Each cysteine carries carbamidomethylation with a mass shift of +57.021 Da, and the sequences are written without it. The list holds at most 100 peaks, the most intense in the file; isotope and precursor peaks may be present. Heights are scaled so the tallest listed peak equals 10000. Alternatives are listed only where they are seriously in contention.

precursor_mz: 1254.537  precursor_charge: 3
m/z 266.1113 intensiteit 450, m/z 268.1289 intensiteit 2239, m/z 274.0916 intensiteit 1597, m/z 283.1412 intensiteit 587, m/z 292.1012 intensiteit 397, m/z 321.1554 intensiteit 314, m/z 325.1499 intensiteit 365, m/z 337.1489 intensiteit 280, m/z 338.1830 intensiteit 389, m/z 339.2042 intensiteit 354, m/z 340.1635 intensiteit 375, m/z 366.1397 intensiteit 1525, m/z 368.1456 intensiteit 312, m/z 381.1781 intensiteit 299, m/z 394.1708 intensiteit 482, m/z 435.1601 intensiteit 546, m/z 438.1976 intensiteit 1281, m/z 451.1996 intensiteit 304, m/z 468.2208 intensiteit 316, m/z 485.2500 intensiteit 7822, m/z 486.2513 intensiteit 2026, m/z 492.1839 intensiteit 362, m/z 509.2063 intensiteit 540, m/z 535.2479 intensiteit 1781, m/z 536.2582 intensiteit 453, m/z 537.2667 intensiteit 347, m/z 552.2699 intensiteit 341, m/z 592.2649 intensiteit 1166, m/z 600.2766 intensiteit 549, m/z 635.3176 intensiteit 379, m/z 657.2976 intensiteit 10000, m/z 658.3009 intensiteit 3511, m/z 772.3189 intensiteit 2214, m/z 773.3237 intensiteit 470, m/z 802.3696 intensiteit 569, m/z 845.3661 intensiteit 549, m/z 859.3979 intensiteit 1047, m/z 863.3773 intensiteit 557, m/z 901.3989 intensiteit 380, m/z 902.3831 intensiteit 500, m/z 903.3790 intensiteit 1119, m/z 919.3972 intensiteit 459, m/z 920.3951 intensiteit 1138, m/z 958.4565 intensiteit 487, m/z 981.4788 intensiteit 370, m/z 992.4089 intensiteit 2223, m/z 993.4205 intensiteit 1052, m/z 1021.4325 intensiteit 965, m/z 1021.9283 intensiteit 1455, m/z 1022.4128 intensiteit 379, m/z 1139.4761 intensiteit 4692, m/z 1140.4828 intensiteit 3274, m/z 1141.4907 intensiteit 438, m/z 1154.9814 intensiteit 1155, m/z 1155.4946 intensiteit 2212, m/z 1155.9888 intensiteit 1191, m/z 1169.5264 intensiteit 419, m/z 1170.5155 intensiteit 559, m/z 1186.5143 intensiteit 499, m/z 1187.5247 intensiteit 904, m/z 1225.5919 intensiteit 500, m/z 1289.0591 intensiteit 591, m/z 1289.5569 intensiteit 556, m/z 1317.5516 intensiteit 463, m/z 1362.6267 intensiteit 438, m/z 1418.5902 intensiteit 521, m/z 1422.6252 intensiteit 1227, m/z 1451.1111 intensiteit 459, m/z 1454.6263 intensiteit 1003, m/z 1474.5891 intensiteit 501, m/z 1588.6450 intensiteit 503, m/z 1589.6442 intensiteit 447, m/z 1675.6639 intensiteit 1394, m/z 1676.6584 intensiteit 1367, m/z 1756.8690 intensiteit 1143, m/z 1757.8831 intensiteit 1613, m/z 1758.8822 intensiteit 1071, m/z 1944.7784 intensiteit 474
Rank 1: no confident match
Measured neutral mass: 3760.589 Da

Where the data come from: The sample under study is from Homo sapiens. Cryo-milled skin was extracted step-wise into a cellular fraction (NaCl/CHAPS), a soluble ECM fraction (chaotrope) and an insoluble ECM fraction (CNBr digest). Each fraction was digested by FASP with trypsin and analysed by nanoLC C18 120-min gradient on an LTQ Orbitrap Velos with top-20 CID. Sample conditions: material: skin, forearm (sun-exposed); extract: insoluble ECM fraction (CNBr digest). Proteins were subjected to digestion with trypsin. The instrument in this experiment was LTQ Orbitrap Velos.